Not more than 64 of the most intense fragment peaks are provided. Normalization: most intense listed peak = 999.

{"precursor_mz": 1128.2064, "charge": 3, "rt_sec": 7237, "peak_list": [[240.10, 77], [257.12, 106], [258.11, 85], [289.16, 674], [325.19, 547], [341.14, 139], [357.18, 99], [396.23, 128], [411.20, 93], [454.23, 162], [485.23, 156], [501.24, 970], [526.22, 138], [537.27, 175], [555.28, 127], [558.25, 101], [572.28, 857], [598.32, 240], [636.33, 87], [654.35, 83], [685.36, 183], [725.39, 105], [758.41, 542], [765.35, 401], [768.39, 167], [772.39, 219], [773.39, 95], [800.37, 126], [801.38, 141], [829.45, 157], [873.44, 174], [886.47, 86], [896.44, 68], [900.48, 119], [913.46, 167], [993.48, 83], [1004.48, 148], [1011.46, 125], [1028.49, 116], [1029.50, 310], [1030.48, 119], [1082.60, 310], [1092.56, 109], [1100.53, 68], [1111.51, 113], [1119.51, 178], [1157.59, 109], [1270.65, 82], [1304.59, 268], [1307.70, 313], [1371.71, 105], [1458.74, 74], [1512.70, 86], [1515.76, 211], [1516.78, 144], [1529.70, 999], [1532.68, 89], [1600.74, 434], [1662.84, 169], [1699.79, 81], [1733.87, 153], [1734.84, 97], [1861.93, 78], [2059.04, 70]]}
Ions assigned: [(289.16, "y2"), (501.24, "y4"), (572.28, "y5"), (772.39, "y7"), (873.44, "y8"), (1004.48, "y9"), (1119.51, "y10"), (1304.59, "y12"), (1529.70, "y14"), (765.35, "y14++"), (1600.74, "y15"), (1699.79, "y16"), (357.18, "b3"), (485.23, "b4"), (598.32, "b5"), (800.37, "b7"), (913.46, "b8"), (1028.49, "b9"), (896.44, "b8-NH3"), (1011.46, "b9-NH3"), (240.10, "internal EQ-H2O"), (257.12, "internal QQ"), (258.11, "internal EQ"), (325.19, "internal PVQ"), (396.23, "internal VAPQ"), (411.20, "internal PQGQ"), (454.23, "internal PVQE"), (526.22, "internal PQGQD"), (555.28, "internal PVQET"), (654.35, "internal PVQETV")]
Suggested sequence: VEQQLSDLDTPVQETVAPQGQDMTSIAPDNR (99%)
Modifications: none; Molecular formula: C140H228N40O55S; Calculated monoisotopic mass: 3381.5994 Da; Precursor mass error: -0.6 ppm; Intensity explained: 62%; Bond coverage: 17 of 30; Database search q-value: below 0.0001; Residues whose order the peaks leave open: V1-Q3, S6-D7, T10-T15, P18-Q19, G20-Q21, S25-I26, P28-D29, N30-R31

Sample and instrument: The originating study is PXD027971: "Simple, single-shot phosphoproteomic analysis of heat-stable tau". Species listed for the study: Macaca mulatta and Rattus norvegicus. Sample conditions: material: dorsolateral prefrontal cortex; time: 28.6 years of age; age group: aged; extract: heat-stable fraction, total lysate (unenriched). Digestion protease: trypsin. Instrument | Q Exactive.